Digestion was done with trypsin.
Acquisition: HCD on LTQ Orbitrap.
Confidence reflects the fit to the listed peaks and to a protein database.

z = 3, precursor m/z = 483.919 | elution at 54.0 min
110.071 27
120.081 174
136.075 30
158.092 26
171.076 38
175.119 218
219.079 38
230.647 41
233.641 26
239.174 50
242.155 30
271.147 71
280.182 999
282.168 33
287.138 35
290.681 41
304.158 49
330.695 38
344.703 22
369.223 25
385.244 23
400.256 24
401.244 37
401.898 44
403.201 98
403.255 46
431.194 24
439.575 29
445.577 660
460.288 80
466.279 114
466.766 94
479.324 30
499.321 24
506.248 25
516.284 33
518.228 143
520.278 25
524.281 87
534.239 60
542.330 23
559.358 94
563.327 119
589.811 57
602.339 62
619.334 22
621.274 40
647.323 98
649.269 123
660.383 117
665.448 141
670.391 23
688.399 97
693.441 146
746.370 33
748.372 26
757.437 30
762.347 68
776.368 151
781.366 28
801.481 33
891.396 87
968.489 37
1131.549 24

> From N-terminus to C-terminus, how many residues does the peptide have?
A total of 11 residues.

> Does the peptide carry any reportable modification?
Yes. What should be reported: dimethylation on K3 and dimethylation on K9.

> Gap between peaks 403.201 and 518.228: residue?
The spacing of 115.027 matches aspartate (D), whose residue mass is 115.027.

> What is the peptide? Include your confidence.
DMK[Dimethyl]DMLEVK[Dimethyl]ER
Probability correct: 0.90

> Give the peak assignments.
175.119 = y1 +R, 304.158 = y2 +E, 460.288 = y3 +K[Dimethyl], 230.647 = y3^2, 559.358 = y4 +V, 280.182 = y4^2, 688.399 = y5 +E, 344.703 = y5^2, 801.481 = y6 +L, 401.244 = y6^2, 466.766 = y7^2 +M, 524.281 = y8^2 +D, 602.339 = y9^2 +K[Dimethyl], 401.898 = y9^3, 445.577 = y10^3 +M, 403.201 = b3 +DMK[Dimethyl], 518.228 = b4 +D, 649.269 = b5 +M, 762.347 = b6 +L, 891.396 = b7 +E, 158.092 = y1-NH3, 287.138 = y2-NH3, 542.330 = y4-NH3, 670.391 = y5-H2O, 219.079 = a2, 621.274 = a5, 385.244 = int(EVK[Dimethyl]), 516.284 = int(K[Dimethyl]DML), 534.239 = int(MK[Dimethyl]DM)